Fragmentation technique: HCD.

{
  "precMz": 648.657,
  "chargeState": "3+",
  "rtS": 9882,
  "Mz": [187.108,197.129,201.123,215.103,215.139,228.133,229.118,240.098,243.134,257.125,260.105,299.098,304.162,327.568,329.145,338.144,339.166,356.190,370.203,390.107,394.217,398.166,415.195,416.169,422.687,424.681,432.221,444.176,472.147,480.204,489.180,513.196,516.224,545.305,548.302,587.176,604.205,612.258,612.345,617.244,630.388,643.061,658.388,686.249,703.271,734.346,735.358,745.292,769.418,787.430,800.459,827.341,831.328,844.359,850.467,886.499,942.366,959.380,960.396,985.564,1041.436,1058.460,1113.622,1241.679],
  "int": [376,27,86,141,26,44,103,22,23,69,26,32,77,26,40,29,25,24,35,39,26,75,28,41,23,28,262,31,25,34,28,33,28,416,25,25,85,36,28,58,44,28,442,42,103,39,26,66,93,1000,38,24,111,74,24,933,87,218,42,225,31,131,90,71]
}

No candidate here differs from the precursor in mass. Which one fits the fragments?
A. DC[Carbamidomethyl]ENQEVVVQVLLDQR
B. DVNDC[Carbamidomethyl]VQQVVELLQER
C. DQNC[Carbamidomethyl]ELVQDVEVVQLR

It is B, DVNDC[Carbamidomethyl]VQQVVELLQER. Series b and y, matched ions: 0 for A, 18 for B and 0 for C.

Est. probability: 99%
Fragment assignments:
m/z 787.430: y6+
m/z 886.499: y7+
m/z 658.388: y5+
m/z 545.305: y4+
m/z 187.108: a2+
m/z 432.221: y3+
m/z 985.564: y8+
m/z 959.380: b8+
m/z 215.103: b2+
m/z 1058.460: b9+
m/z 831.328: b7+
m/z 229.118: int(VE)
m/z 703.271: b6+
m/z 769.418: y6-H2O+
m/z 1113.622: y9+
m/z 942.366: b8-NH3+
m/z 201.123: int(VE-CO)
m/z 604.205: b5+
m/z 304.162: y2+
m/z 1241.679: y10+
m/z 257.125: int(QQ)
m/z 228.133: int(VQ)
m/z 686.249: b6-NH3+
m/z 329.145: b3+
m/z 390.107: int(NDC[Carbamidomethyl])
m/z 444.176: b4+
m/z 1041.436: b9-NH3+
m/z 612.345: y10-H2O++
m/z 415.195: y3-NH3+
m/z 489.180: int(VNDC[Carbamidomethyl])
m/z 516.224: int(C[Carbamidomethyl]VQQ)
m/z 394.217: y6++
m/z 260.105: int(C[Carbamidomethyl]V)
m/z 215.139: int(EL-CO)
m/z 587.176: b5-NH3+
m/z 548.302: y9-H2O++
m/z 356.190: int(VQQ)
m/z 243.134: int(EL)